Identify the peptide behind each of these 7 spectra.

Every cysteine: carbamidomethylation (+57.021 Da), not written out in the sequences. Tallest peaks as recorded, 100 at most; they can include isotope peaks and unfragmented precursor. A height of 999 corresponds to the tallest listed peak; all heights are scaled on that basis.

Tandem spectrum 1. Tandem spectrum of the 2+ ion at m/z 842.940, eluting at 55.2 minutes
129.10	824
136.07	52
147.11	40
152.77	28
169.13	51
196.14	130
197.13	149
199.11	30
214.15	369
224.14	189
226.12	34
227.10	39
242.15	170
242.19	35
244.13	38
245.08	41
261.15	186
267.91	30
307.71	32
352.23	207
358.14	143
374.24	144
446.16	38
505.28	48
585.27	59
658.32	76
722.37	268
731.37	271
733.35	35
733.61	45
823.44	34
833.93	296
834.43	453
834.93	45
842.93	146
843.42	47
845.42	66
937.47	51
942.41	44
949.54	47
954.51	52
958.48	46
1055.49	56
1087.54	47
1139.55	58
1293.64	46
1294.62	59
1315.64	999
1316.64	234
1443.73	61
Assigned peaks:
147.11,y1
261.15,y2
374.24,y3
505.28,y4
731.37,y6
845.42,y7
1087.54,y9
1315.64,y11
658.32,y11^2
1443.73,y12
722.37,y12^2
242.15,b2
954.51,b8
129.10,y1-H2O
244.13,y2-NH3
224.14,b2-H2O
352.23,b3-H2O
823.44,b7-NH3
937.47,b8-NH3
1293.64,b11-H2O
1294.62,b11-NH3
214.15,a2
833.93,precursor-H2O^2
834.43,precursor-NH3^2
842.93,precursor^2
199.11,PE-CO internal
227.10,PE internal
242.19,LK internal
358.14,PME internal
585.27,PMEIN internal
834.93,precursor-NH3^2 isotope
1316.64,y11 isotope
Top candidate: QLKPMEINPEMLNK (prob. 99%)
Protein match: Ubiquitin carboxyl-terminal hydrolase isozyme L1 (UCHL1, P09936)

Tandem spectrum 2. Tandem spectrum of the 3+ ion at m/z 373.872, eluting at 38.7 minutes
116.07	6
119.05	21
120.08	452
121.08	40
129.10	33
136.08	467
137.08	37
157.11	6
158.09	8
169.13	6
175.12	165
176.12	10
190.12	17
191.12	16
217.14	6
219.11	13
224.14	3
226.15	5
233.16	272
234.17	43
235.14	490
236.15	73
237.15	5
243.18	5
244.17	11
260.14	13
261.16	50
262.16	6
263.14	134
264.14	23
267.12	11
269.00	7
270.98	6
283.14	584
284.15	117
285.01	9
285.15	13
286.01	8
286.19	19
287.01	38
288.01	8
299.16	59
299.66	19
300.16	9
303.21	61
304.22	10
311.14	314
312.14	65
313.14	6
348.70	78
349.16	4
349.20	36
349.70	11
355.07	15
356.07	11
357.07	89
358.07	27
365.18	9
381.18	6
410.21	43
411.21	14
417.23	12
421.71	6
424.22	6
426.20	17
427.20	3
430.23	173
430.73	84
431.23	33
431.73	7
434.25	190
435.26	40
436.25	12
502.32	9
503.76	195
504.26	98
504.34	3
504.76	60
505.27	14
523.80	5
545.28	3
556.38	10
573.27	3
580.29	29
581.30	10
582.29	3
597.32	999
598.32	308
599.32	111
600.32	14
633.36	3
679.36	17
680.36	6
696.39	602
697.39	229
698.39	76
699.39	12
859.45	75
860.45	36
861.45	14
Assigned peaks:
175.12,y1
303.21,y2
434.25,y3
597.32,y4
299.16,y4^2
696.39,y5
348.70,y5^2
859.45,y6
430.23,y6^2
503.76,y7^2
261.16,b2
424.22,b3
157.11,y1-H2O
158.09,y1-NH3
286.19,y2-NH3
417.23,y3-NH3
580.29,y4-NH3
679.36,y5-NH3
421.71,y6-NH3^2
233.16,a2
235.14,YV-CO internal
260.14,MK internal
263.14,YV internal
283.14,FY-CO internal
311.14,FY internal
410.21,FYV internal
426.20,YVY internal
573.27,FYVY internal
120.08,Imm-F
136.08,Imm-Y
121.08,Imm-F isotope
137.08,Imm-Y isotope
176.12,y1 isotope
234.17,a2 isotope
236.15,YV-CO internal isotope
237.15,YV-CO internal 2nd isotope
262.16,b2 isotope
264.14,YV internal isotope
284.15,FY-CO internal isotope
285.15,FY-CO internal 2nd isotope
299.66,y4^2 isotope
304.22,y2 isotope
312.14,FY internal isotope
313.14,FY internal 2nd isotope
349.20,y5^2 isotope
349.70,y5^2 2nd isotope
411.21,FYV internal isotope
427.20,YVY internal isotope
430.73,y6^2 isotope
431.23,y6^2 2nd isotope
431.73,y6^2 3rd isotope
435.26,y3 isotope
504.26,y7^2 isotope
504.76,y7^2 2nd isotope
505.27,y7^2 3rd isotope
581.30,y4-NH3 isotope
582.29,y4-NH3 2nd isotope
598.32,y4 isotope
599.32,y4 2nd isotope
600.32,y4 3rd isotope
680.36,y5-NH3 isotope
697.39,y5 isotope
698.39,y5 2nd isotope
699.39,y5 3rd isotope
860.45,y6 isotope
861.45,y6 2nd isotope
Top candidate: IFYVYMKR (prob. 99%)
Protein match: Protein SSX2 (SSX2, Q16385)

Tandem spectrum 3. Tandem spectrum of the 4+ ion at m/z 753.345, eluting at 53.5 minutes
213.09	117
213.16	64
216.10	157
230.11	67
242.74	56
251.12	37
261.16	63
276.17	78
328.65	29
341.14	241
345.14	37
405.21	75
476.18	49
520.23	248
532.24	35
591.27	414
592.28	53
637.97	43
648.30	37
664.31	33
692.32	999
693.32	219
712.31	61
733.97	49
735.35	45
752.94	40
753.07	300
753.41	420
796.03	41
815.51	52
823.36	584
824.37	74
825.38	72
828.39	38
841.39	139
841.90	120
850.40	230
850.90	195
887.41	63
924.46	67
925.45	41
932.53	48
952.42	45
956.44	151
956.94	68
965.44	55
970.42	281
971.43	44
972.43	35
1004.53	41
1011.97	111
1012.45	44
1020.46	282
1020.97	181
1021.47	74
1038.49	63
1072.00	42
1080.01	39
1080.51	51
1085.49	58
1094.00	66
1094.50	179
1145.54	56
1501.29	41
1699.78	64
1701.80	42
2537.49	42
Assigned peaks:
276.17,y2
405.21,y3
520.23,y4
591.27,y5
692.32,y6
823.36,y7
970.42,y8
216.10,b2
345.14,b3
476.18,b4
712.31,b6
825.38,b7
924.46,b8
1038.49,b9
735.35,b13^2
1699.78,b15
850.40,b15^2
956.44,b17^2
637.97,b17^3
1020.46,b18^2
1094.00,b19^2
952.42,y8-H2O
841.39,b15-H2O^2
1011.97,b18-NH3^2
1085.49,b19-NH3^2
213.09,PD internal
213.16,LV internal
341.14,PDQ internal
592.28,y5 isotope
693.32,y6 isotope
824.37,y7 isotope
841.90,b15-H2O^2 isotope
850.90,b15^2 isotope
925.45,b8 isotope
956.94,b17^2 isotope
971.43,y8 isotope
972.43,y8 2nd isotope
1020.97,b18^2 isotope
1021.47,b18^2 2nd isotope
1094.50,b19^2 isotope
Top candidate: SQEMVHLVNKESSETPDQFMTADETR as its M+1 isotope (prob. 90%)
Protein match: CD44 antigen (CD44, P16070)

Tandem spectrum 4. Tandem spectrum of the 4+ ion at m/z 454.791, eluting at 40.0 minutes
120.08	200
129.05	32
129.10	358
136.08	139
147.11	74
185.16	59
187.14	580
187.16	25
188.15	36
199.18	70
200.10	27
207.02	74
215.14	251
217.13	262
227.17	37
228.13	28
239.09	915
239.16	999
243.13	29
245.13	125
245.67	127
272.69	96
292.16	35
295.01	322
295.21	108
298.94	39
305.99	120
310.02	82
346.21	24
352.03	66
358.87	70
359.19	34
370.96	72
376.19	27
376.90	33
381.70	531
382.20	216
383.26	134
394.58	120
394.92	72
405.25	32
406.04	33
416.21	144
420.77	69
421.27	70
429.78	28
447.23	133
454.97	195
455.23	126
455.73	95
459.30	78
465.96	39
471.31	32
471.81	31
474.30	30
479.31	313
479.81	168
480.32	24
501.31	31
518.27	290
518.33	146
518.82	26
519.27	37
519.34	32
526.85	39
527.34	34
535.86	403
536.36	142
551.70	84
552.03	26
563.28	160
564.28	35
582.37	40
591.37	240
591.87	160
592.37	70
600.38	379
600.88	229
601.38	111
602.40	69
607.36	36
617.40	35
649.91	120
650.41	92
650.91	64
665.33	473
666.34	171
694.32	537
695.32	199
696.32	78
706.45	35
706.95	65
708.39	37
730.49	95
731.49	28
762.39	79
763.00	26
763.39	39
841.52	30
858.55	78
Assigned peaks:
147.11,y1
346.21,y3
474.30,y4
602.40,y5
730.49,y6
858.55,y7
429.78,y7^2
479.31,y8^2
535.86,y9^2
600.38,y10^2
649.91,y11^2
706.45,y12^2
471.31,y12^3
763.00,y13^2
551.70,y14^3
292.16,b2
405.25,b3
518.33,b4
617.40,b5
129.10,y1-H2O
527.34,y9-NH3^2
591.37,y10-H2O^2
501.31,b4-NH3
841.52,b7-H2O
421.27,b7-H2O^2
136.08,Imm-Y
479.81,y8^2 isotope
480.32,y8^2 2nd isotope
519.34,b4 isotope
536.36,y9^2 isotope
552.03,y14^3 isotope
591.87,y10-H2O^2 isotope
592.37,y10-H2O^2 2nd isotope
600.88,y10^2 isotope
601.38,y10^2 2nd isotope
650.41,y11^2 isotope
650.91,y11^2 2nd isotope
731.49,y6 isotope
Top candidate: YKLLVELVQKKKQAK (prob. 99%)
Protein match: DnaJ homolog subfamily C member 1 (DNAJC1, Q96KC8)

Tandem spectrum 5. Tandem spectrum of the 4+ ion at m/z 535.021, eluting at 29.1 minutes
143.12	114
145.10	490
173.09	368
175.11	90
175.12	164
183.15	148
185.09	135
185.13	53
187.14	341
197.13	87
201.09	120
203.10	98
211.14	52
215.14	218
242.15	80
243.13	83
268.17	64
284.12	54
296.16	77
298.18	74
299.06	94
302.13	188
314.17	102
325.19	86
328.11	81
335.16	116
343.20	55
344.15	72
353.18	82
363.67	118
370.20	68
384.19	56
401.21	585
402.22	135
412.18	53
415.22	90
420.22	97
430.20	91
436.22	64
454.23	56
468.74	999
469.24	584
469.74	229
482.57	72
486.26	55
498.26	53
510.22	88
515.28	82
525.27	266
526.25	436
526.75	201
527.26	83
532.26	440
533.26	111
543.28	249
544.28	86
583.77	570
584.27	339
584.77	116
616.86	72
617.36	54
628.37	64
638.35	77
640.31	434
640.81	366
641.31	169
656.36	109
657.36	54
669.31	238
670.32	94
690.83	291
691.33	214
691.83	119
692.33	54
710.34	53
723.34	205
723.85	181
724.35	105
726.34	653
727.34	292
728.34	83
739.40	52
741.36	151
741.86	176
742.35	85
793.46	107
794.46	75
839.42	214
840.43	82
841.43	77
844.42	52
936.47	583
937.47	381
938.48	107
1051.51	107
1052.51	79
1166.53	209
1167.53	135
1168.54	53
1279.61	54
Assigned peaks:
175.12,y1
401.21,y3
532.26,y4
669.31,y5
335.16,y5^2
726.34,y6
363.67,y6^2
839.42,y7
420.22,y7^2
936.47,y8
468.74,y8^2
1051.51,y9
526.25,y9^2
1166.53,y10
583.77,y10^2
1279.61,y11
640.31,y11^2
690.83,y12^2
741.36,y13^2
173.09,b2
302.13,b3
415.22,b4
486.26,b5
543.28,b6
656.36,b7
384.19,y3-NH3
284.12,b3-H2O
525.27,b6-H2O
638.35,b7-H2O
739.40,b8-H2O
145.10,a2
515.28,a6
628.37,a7
175.11,TT-CO internal
183.15,PL-CO internal
185.09,TT-H2O internal
185.13,LA internal
187.14,IT-CO internal
197.13,IT-H2O internal
201.09,AE internal
203.10,TT internal
211.14,PL internal
215.14,IT internal
242.15,LAG internal
243.13,EL internal
268.17,PLG internal
296.16,AEL-H2O internal
314.17,AEL internal
328.11,DDP internal
343.20,AGIT internal
344.15,LDD internal
402.22,y3 isotope
469.24,y8^2 isotope
469.74,y8^2 2nd isotope
526.75,y9^2 isotope
527.26,y9^2 2nd isotope
533.26,y4 isotope
544.28,b6 isotope
584.27,y10^2 isotope
584.77,y10^2 2nd isotope
640.81,y11^2 isotope
641.31,y11^2 2nd isotope
657.36,b7 isotope
670.32,y5 isotope
691.33,y12^2 isotope
691.83,y12^2 2nd isotope
692.33,y12^2 3rd isotope
727.34,y6 isotope
728.34,y6 2nd isotope
741.86,y13^2 isotope
840.43,y7 isotope
937.47,y8 isotope
938.48,y8 2nd isotope
1052.51,y9 isotope
1167.53,y10 isotope
1168.54,y10 2nd isotope
Top candidate: TAELAGITTLDDPLGHMPER (prob. 99%)
Protein match: Myeloid differentiation primary response protein MyD88 (MYD88, Q99836)

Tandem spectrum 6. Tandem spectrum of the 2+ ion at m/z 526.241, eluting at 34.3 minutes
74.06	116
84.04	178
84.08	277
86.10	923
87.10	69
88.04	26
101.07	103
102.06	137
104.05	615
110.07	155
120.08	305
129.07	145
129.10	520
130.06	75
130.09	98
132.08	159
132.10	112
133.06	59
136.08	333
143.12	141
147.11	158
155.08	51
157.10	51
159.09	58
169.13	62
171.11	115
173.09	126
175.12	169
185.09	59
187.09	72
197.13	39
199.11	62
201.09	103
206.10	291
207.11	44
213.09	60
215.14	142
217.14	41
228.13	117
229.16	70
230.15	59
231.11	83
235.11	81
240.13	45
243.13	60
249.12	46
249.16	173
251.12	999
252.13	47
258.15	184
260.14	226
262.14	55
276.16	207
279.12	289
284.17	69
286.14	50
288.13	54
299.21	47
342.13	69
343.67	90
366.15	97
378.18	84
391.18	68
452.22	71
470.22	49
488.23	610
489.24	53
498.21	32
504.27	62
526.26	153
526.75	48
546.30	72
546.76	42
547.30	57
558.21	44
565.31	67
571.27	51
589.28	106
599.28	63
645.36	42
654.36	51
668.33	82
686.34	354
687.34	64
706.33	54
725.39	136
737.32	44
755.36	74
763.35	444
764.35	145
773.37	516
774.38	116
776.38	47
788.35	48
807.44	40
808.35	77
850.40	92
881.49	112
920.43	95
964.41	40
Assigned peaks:
147.11,y1
276.16,y2
391.18,y3
488.23,y4
589.28,y5
686.34,y6
343.67,y6^2
773.37,y7
920.43,y8
279.12,b2
366.15,b3
129.10,y1-H2O
130.09,y1-NH3
258.15,y2-H2O
470.22,y4-H2O
571.27,y5-H2O
286.14,y5-H2O^2
668.33,y6-H2O
755.36,y7-H2O
378.18,y7-H2O^2
251.12,a2
342.13,PDE internal
74.06,Imm-T
84.04,Imm-E-H2O
84.08,Imm-K-NH3
88.04,Imm-D
102.06,Imm-E
104.05,Imm-M
120.08,Imm-F
252.13,a2 isotope
489.24,y4 isotope
687.34,y6 isotope
Top candidate: MFSPTPDEK (prob. 99%)
Protein match: Carboxypeptidase Z (CPZ, Q66K79)

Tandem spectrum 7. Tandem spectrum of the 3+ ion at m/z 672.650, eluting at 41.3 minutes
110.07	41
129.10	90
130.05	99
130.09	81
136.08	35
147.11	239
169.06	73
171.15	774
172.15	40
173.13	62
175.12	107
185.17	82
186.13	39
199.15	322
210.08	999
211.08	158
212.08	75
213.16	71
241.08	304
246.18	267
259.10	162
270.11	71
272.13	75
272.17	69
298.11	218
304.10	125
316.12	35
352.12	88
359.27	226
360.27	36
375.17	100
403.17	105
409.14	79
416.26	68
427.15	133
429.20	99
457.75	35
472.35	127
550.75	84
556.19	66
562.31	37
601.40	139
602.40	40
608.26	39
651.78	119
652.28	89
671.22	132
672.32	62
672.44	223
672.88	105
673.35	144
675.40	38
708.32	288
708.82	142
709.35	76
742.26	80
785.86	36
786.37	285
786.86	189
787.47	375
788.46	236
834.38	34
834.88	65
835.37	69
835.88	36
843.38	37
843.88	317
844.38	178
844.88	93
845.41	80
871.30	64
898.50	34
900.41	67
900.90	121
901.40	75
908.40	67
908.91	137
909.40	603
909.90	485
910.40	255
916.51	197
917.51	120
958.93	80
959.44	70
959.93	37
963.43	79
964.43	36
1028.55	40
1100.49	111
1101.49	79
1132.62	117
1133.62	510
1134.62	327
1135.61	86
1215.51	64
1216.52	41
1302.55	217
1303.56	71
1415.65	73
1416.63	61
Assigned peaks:
175.12,y1
416.26,y3
834.38,y6
963.43,y7
1100.49,y8
550.75,y8^2
1215.51,y9
608.26,y9^2
1302.55,y10
651.78,y10^2
1415.65,y11
708.32,y11^2
786.37,y13^2
843.88,y14^2
909.40,y15^2
958.93,y16^2
199.15,b2
834.88,y14-H2O^2
171.15,a2
272.13,DGV internal
304.10,MDG internal
403.17,VMDG internal
110.07,Imm-H
172.15,a2 isotope
652.28,y10^2 isotope
708.82,y11^2 isotope
786.86,y13^2 isotope
844.38,y14^2 isotope
844.88,y14^2 2nd isotope
909.90,y15^2 isotope
910.40,y15^2 2nd isotope
959.44,y16^2 isotope
959.93,y16^2 2nd isotope
964.43,y7 isotope
1101.49,y8 isotope
1303.56,y10 isotope
Top candidate: VVMDGVISDHECQ[Deamidated]ELQR (prob. 98%)
Protein match: Prolyl 3-hydroxylase 1 (P3H1, Q32P28)

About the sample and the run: The sample is from Homo sapiens. The sample was digested using trypsin. Peptides were fragmented with HCD.